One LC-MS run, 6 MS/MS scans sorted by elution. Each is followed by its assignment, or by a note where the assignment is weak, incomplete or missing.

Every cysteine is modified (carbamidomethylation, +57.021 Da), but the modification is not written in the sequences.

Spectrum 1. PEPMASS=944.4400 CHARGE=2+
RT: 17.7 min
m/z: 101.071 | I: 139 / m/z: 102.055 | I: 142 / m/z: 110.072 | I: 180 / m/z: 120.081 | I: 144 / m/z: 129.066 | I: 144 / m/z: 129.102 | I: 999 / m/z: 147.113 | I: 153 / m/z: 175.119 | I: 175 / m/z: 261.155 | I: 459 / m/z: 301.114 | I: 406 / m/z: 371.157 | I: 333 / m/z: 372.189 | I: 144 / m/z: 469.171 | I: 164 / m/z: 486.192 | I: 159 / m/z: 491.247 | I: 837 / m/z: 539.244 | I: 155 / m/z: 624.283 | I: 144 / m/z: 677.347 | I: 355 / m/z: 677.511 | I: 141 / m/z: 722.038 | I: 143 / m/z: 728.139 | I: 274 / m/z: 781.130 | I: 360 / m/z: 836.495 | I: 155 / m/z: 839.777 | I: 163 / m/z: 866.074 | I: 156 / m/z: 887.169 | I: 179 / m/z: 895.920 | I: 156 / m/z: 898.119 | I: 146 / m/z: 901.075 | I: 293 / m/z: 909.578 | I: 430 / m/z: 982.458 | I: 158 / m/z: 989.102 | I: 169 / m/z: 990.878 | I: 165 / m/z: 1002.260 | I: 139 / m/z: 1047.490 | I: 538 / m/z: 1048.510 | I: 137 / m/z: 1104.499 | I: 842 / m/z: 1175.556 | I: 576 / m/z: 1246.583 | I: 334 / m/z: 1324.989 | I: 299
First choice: VGAN(deam)GQNAAGPSADSVTENK
Estimated probability: 65%
Other possibilities: VGANGQN(deam)AAGPSADSVTENK 10%; VGANGQ(deam)NAAGPSADSVTENK 10%
The doubt is over which residue is modified.
Peak identities (first sequence):
m/z: 101.071 | I: 139 (Q immonium) / m/z: 102.055 | I: 142 (E immonium) / m/z: 110.072 | I: 180 (unknown) / m/z: 120.081 | I: 144 (unknown) / m/z: 129.066 | I: 144 (int(GA)) / m/z: 129.102 | I: 999 (a2) / m/z: 147.113 | I: 153 (y1) / m/z: 175.119 | I: 175 (unknown) / m/z: 261.155 | I: 459 (y2) / m/z: 301.114 | I: 406 (int(N(deam)GQ)) / m/z: 371.157 | I: 333 (int(PSAD)) / m/z: 372.189 | I: 144 (y3-18) / m/z: 469.171 | I: 164 (unknown) / m/z: 486.192 | I: 159 (unknown) / m/z: 491.247 | I: 837 (y4) / m/z: 539.244 | I: 155 (unknown) / m/z: 624.283 | I: 144 (b7-18) / m/z: 677.347 | I: 355 (y6) / m/z: 677.511 | I: 141 (unknown) / m/z: 722.038 | I: 143 (unknown) / m/z: 728.139 | I: 274 (unknown) / m/z: 781.130 | I: 360 (unknown) / m/z: 836.495 | I: 155 (unknown) / m/z: 839.777 | I: 163 (unknown) / m/z: 866.074 | I: 156 (unknown) / m/z: 887.169 | I: 179 (unknown) / m/z: 895.920 | I: 156 (unknown) / m/z: 898.119 | I: 146 (unknown) / m/z: 901.075 | I: 293 (unknown) / m/z: 909.578 | I: 430 (unknown) / m/z: 982.458 | I: 158 (unknown) / m/z: 989.102 | I: 169 (unknown) / m/z: 990.878 | I: 165 (unknown) / m/z: 1002.260 | I: 139 (unknown) / m/z: 1047.490 | I: 538 (y10) / m/z: 1048.510 | I: 137 (unknown) / m/z: 1104.499 | I: 842 (y11) / m/z: 1175.556 | I: 576 (y12) / m/z: 1246.583 | I: 334 (y13) / m/z: 1324.989 | I: 299 (unknown)

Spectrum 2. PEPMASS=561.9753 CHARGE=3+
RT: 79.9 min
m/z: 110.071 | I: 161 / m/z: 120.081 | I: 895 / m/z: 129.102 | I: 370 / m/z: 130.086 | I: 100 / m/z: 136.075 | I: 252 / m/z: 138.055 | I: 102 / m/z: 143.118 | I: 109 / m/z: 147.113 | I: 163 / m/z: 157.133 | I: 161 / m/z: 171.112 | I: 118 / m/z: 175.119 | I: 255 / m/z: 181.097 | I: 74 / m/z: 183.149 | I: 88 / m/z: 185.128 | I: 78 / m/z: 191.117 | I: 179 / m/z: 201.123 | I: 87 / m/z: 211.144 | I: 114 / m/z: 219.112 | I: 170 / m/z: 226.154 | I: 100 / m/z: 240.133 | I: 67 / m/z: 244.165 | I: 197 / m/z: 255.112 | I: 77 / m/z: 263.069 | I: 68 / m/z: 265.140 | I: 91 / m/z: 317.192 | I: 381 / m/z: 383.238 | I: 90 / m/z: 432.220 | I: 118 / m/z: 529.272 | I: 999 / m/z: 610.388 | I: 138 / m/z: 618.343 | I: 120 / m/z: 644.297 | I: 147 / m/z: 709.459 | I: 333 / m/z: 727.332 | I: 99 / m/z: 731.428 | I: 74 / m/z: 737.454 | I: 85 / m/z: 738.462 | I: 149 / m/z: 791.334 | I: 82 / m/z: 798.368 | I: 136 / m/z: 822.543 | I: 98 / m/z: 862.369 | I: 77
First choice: KPLIGTVLAM(ox)DPDAAR
Estimated probability: 99%
Calculated mass: 1682.9025 Da
Stretches of unproven order: K1-P2, L3-T6
Peak identities:
m/z: 110.071 | I: 161 (unknown) / m/z: 120.081 | I: 895 (unknown) / m/z: 129.102 | I: 370 (unknown) / m/z: 130.086 | I: 100 (unknown) / m/z: 136.075 | I: 252 (unknown) / m/z: 138.055 | I: 102 (unknown) / m/z: 143.118 | I: 109 (int(IG-28)) / m/z: 147.113 | I: 163 (unknown) / m/z: 157.133 | I: 161 (int(LA-28)) / m/z: 171.112 | I: 118 (int(IG)) / m/z: 175.119 | I: 255 (y1) / m/z: 181.097 | I: 74 (unknown) / m/z: 183.149 | I: 88 (int(PL-28)) / m/z: 185.128 | I: 78 (int(LA)) / m/z: 191.117 | I: 179 (unknown) / m/z: 201.123 | I: 87 (int(TV)) / m/z: 211.144 | I: 114 (int(PL)) / m/z: 219.112 | I: 170 (unknown) / m/z: 226.154 | I: 100 (b2) / m/z: 240.133 | I: 67 (unknown) / m/z: 244.165 | I: 197 (unknown) / m/z: 255.112 | I: 77 (unknown) / m/z: 263.069 | I: 68 (int(M(ox)D)) / m/z: 265.140 | I: 91 (y5(2+)) / m/z: 317.192 | I: 381 (y3) / m/z: 383.238 | I: 90 (unknown) / m/z: 432.220 | I: 118 (y4) / m/z: 529.272 | I: 999 (y5) / m/z: 610.388 | I: 138 (b6) / m/z: 618.343 | I: 120 (b12-17(2+)) / m/z: 644.297 | I: 147 (y6) / m/z: 709.459 | I: 333 (b7) / m/z: 727.332 | I: 99 (y7-64) / m/z: 731.428 | I: 74 (unknown) / m/z: 737.454 | I: 85 (unknown) / m/z: 738.462 | I: 149 (unknown) / m/z: 791.334 | I: 82 (y7) / m/z: 798.368 | I: 136 (y8-64) / m/z: 822.543 | I: 98 (b8) / m/z: 862.369 | I: 77 (y8)

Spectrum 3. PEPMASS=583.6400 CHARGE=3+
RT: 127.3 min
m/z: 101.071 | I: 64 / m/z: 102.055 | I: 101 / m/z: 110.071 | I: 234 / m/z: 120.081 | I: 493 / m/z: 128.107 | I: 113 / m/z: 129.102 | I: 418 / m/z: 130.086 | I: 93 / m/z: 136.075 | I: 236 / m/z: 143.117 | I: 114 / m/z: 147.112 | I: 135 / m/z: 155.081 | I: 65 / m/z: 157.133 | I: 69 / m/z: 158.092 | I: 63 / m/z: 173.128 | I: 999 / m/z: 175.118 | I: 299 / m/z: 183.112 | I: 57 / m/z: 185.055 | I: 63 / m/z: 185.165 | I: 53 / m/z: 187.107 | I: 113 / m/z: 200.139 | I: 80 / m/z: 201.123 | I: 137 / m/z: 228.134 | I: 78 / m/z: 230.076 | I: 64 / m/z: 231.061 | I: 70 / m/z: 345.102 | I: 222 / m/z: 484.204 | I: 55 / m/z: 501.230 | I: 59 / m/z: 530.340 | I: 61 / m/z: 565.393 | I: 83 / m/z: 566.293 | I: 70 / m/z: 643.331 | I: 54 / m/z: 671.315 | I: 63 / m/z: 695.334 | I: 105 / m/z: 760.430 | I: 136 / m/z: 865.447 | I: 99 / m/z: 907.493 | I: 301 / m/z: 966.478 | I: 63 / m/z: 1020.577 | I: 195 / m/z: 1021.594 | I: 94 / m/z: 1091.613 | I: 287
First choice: SINDN(deam)IAIFTEVQKR
Estimated probability: 45%
Other possibilities: SIN(deam)DNIAIFTEVQKR 40%
The doubt is over which residue is modified.
Peak identities (first sequence):
m/z: 101.071 | I: 64 (Q immonium) / m/z: 102.055 | I: 101 (E immonium) / m/z: 110.071 | I: 234 (unknown) / m/z: 120.081 | I: 493 (F immonium) / m/z: 128.107 | I: 113 (unknown) / m/z: 129.102 | I: 418 (unknown) / m/z: 130.086 | I: 93 (unknown) / m/z: 136.075 | I: 236 (unknown) / m/z: 143.117 | I: 114 (unknown) / m/z: 147.112 | I: 135 (unknown) / m/z: 155.081 | I: 65 (unknown) / m/z: 157.133 | I: 69 (unknown) / m/z: 158.092 | I: 63 (y1-17) / m/z: 173.128 | I: 999 (a2) / m/z: 175.118 | I: 299 (y1) / m/z: 183.112 | I: 57 (b2-18) / m/z: 185.055 | I: 63 (unknown) / m/z: 185.165 | I: 53 (unknown) / m/z: 187.107 | I: 113 (unknown) / m/z: 200.139 | I: 80 (int(IN-28)) / m/z: 201.123 | I: 137 (b2) / m/z: 228.134 | I: 78 (int(IN)) / m/z: 230.076 | I: 64 (int(ND)) / m/z: 231.061 | I: 70 (int(DN(deam))) / m/z: 345.102 | I: 222 (int(NDN(deam))) / m/z: 484.204 | I: 55 (unknown) / m/z: 501.230 | I: 59 (unknown) / m/z: 530.340 | I: 61 (y4) / m/z: 565.393 | I: 83 (unknown) / m/z: 566.293 | I: 70 (unknown) / m/z: 643.331 | I: 54 (unknown) / m/z: 671.315 | I: 63 (unknown) / m/z: 695.334 | I: 105 (unknown) / m/z: 760.430 | I: 136 (y6) / m/z: 865.447 | I: 99 (unknown) / m/z: 907.493 | I: 301 (y7) / m/z: 966.478 | I: 63 (unknown) / m/z: 1020.577 | I: 195 (y8) / m/z: 1021.594 | I: 94 (unknown) / m/z: 1091.613 | I: 287 (y9)

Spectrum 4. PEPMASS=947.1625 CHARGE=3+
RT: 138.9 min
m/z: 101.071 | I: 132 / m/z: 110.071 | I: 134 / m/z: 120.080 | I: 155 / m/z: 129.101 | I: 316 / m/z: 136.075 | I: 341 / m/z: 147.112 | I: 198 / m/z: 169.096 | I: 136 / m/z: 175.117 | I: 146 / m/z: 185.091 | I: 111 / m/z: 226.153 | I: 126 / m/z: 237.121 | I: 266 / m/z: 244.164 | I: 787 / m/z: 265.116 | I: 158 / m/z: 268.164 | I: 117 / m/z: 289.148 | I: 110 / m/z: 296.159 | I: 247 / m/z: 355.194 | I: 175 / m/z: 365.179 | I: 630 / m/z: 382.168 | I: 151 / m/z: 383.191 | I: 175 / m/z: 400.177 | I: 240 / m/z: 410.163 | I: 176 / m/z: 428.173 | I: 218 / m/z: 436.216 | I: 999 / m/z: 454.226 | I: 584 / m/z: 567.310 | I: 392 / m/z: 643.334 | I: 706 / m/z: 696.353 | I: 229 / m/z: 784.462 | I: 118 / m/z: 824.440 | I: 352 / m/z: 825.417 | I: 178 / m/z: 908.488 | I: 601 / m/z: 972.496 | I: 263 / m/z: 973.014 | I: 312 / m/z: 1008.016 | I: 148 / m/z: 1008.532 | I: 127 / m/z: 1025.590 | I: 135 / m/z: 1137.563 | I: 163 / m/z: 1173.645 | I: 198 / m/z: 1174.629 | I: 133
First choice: (pyro)-QALSALEEAGAPAPGRPSPATAAVPSSQPK
Estimated probability: 90%
Calculated mass: 2838.4512 Da
Stretches of unproven order: Q1-L3, E8-A11, P12-A13, P14-V24, P25-Q28
Peak identities:
m/z: 101.071 | I: 132 (Q immonium) / m/z: 110.071 | I: 134 (unknown) / m/z: 120.080 | I: 155 (unknown) / m/z: 129.101 | I: 316 (y1-18) / m/z: 136.075 | I: 341 (unknown) / m/z: 147.112 | I: 198 (y1) / m/z: 169.096 | I: 136 (int(AP)) / m/z: 175.117 | I: 146 (unknown) / m/z: 185.091 | I: 111 (int(PS)) / m/z: 226.153 | I: 126 (y2-18) / m/z: 237.121 | I: 266 (unknown) / m/z: 244.164 | I: 787 (y2) / m/z: 265.116 | I: 158 (unknown) / m/z: 268.164 | I: 117 (a3) / m/z: 289.148 | I: 110 (unknown) / m/z: 296.159 | I: 247 (b3) / m/z: 355.194 | I: 175 (y3-17) / m/z: 365.179 | I: 630 (b4-18) / m/z: 382.168 | I: 151 (unknown) / m/z: 383.191 | I: 175 (b4) / m/z: 400.177 | I: 240 (int(PSSQ)) / m/z: 410.163 | I: 176 (unknown) / m/z: 428.173 | I: 218 (unknown) / m/z: 436.216 | I: 999 (b5-18) / m/z: 454.226 | I: 584 (b5) / m/z: 567.310 | I: 392 (b6) / m/z: 643.334 | I: 706 (y6) / m/z: 696.353 | I: 229 (b7) / m/z: 784.462 | I: 118 (unknown) / m/z: 824.440 | I: 352 (y17(2+)) / m/z: 825.417 | I: 178 (unknown) / m/z: 908.488 | I: 601 (y19(2+)) / m/z: 972.496 | I: 263 (unknown) / m/z: 973.014 | I: 312 (unknown) / m/z: 1008.016 | I: 148 (unknown) / m/z: 1008.532 | I: 127 (unknown) / m/z: 1025.590 | I: 135 (unknown) / m/z: 1137.563 | I: 163 (unknown) / m/z: 1173.645 | I: 198 (unknown) / m/z: 1174.629 | I: 133 (unknown)

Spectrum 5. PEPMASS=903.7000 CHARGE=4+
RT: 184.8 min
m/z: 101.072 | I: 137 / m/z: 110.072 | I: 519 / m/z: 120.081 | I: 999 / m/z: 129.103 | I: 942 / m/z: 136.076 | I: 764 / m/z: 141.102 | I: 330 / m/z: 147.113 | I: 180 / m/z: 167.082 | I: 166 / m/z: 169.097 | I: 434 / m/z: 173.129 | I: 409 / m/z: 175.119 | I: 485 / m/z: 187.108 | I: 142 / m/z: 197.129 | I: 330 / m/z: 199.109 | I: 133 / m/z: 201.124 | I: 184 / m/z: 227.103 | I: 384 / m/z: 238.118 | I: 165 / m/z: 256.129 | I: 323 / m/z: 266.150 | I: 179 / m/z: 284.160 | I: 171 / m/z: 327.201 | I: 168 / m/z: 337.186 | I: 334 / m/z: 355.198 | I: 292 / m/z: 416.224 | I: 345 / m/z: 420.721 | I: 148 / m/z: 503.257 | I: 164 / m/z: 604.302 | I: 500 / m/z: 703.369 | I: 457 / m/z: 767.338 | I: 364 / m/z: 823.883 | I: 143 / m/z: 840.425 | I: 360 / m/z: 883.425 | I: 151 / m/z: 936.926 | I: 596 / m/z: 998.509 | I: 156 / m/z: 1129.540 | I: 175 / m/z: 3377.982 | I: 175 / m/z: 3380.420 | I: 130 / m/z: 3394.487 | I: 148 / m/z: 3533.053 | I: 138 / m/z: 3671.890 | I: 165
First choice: APSVATVGSICDLNLKIPEIN(deam)SSDMSAHVTSPSGR
Estimated probability: 90%
Calculated mass: 3610.7607 Da
Stretches of unproven order: A1-P2, A5-I17, P18-E19, N21-D24, S26-A27, P32-G34
Peak identities:
m/z: 101.072 | I: 137 (unknown) / m/z: 110.072 | I: 519 (H immonium) / m/z: 120.081 | I: 999 (unknown) / m/z: 129.103 | I: 942 (unknown) / m/z: 136.076 | I: 764 (unknown) / m/z: 141.102 | I: 330 (a2) / m/z: 147.113 | I: 180 (unknown) / m/z: 167.082 | I: 166 (unknown) / m/z: 169.097 | I: 434 (b2) / m/z: 173.129 | I: 409 (int(TV-28)) / m/z: 175.119 | I: 485 (y1) / m/z: 187.108 | I: 142 (int(SV)) / m/z: 197.129 | I: 330 (unknown) / m/z: 199.109 | I: 133 (int(PE-28)) / m/z: 201.124 | I: 184 (int(TV)) / m/z: 227.103 | I: 384 (int(PE)) / m/z: 238.118 | I: 165 (b3-18) / m/z: 256.129 | I: 323 (b3) / m/z: 266.150 | I: 179 (int(PSV-18)) / m/z: 284.160 | I: 171 (int(PSV)) / m/z: 327.201 | I: 168 (a4) / m/z: 337.186 | I: 334 (b4-18) / m/z: 355.198 | I: 292 (b4) / m/z: 416.224 | I: 345 (y4) / m/z: 420.721 | I: 148 (y8(2+)) / m/z: 503.257 | I: 164 (y5) / m/z: 604.302 | I: 500 (y6) / m/z: 703.369 | I: 457 (y7) / m/z: 767.338 | I: 364 (y15(2+)) / m/z: 823.883 | I: 143 (y16(2+)) / m/z: 840.425 | I: 360 (y8) / m/z: 883.425 | I: 151 (unknown) / m/z: 936.926 | I: 596 (y18(2+)) / m/z: 998.509 | I: 156 (y10) / m/z: 1129.540 | I: 175 (y11) / m/z: 3377.982 | I: 175 (unknown) / m/z: 3380.420 | I: 130 (unknown) / m/z: 3394.487 | I: 148 (unknown) / m/z: 3533.053 | I: 138 (unknown) / m/z: 3671.890 | I: 165 (unknown)

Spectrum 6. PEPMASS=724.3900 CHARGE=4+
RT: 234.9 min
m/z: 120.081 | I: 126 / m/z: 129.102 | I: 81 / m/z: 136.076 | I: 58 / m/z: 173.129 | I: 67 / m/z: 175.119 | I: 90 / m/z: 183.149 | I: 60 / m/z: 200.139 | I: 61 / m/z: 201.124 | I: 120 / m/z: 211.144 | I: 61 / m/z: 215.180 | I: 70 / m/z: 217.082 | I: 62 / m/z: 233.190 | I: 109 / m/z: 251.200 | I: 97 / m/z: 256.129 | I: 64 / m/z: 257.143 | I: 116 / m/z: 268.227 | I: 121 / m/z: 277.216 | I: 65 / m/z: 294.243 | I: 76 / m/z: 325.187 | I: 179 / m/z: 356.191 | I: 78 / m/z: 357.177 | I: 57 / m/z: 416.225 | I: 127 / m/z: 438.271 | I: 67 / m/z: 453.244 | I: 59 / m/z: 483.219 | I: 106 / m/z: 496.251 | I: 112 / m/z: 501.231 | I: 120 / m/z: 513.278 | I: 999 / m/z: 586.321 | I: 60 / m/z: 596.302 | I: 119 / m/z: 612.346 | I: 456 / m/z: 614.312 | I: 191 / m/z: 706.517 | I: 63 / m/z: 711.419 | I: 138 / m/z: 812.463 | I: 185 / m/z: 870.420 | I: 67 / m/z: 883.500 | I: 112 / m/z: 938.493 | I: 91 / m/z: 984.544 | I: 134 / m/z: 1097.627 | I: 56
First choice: VGSAADIPIN(deam)ISETDLSLLTATVVPPSGR
Estimated probability: 50%
Other possibilities: VGSAADIPINISETDLSLLTATVVPPSGR as its M+1 isotope 35%
A deamidated peptide is hard to tell from a heavier isotope of the unmodified one.
Peak identities (first sequence):
m/z: 120.081 | I: 126 (unknown) / m/z: 129.102 | I: 81 (a2) / m/z: 136.076 | I: 58 (unknown) / m/z: 173.129 | I: 67 (int(IS-28)) / m/z: 175.119 | I: 90 (y1) / m/z: 183.149 | I: 60 (int(IP-28)) / m/z: 200.139 | I: 61 (unknown) / m/z: 201.124 | I: 120 (int(IS)) / m/z: 211.144 | I: 61 (int(IP)) / m/z: 215.180 | I: 70 (unknown) / m/z: 217.082 | I: 62 (int(SE)) / m/z: 233.190 | I: 109 (unknown) / m/z: 251.200 | I: 97 (unknown) / m/z: 256.129 | I: 64 (unknown) / m/z: 257.143 | I: 116 (y5(2+)) / m/z: 268.227 | I: 121 (unknown) / m/z: 277.216 | I: 65 (unknown) / m/z: 294.243 | I: 76 (unknown) / m/z: 325.187 | I: 179 (unknown) / m/z: 356.191 | I: 78 (unknown) / m/z: 357.177 | I: 57 (unknown) / m/z: 416.225 | I: 127 (y4) / m/z: 438.271 | I: 67 (unknown) / m/z: 453.244 | I: 59 (unknown) / m/z: 483.219 | I: 106 (b6-18) / m/z: 496.251 | I: 112 (y5-17) / m/z: 501.231 | I: 120 (b6) / m/z: 513.278 | I: 999 (y5) / m/z: 586.321 | I: 60 (a7) / m/z: 596.302 | I: 119 (b7-18) / m/z: 612.346 | I: 456 (y6) / m/z: 614.312 | I: 191 (b7) / m/z: 706.517 | I: 63 (unknown) / m/z: 711.419 | I: 138 (y7) / m/z: 812.463 | I: 185 (y8) / m/z: 870.420 | I: 67 (unknown) / m/z: 883.500 | I: 112 (y9) / m/z: 938.493 | I: 91 (unknown) / m/z: 984.544 | I: 134 (y10) / m/z: 1097.627 | I: 56 (y11)

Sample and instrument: Taxonomy: Homo sapiens. Conditions of this sample: strain: HUVEC (primary human umbilical vein endothelial cells); material: endothelial cells; treatment: interleukin 1-beta; extract: nuclear protein fraction; method: label-free DDA, Q Exactive. The digesting enzyme was trypsin. Note that fragmentation was by HCD.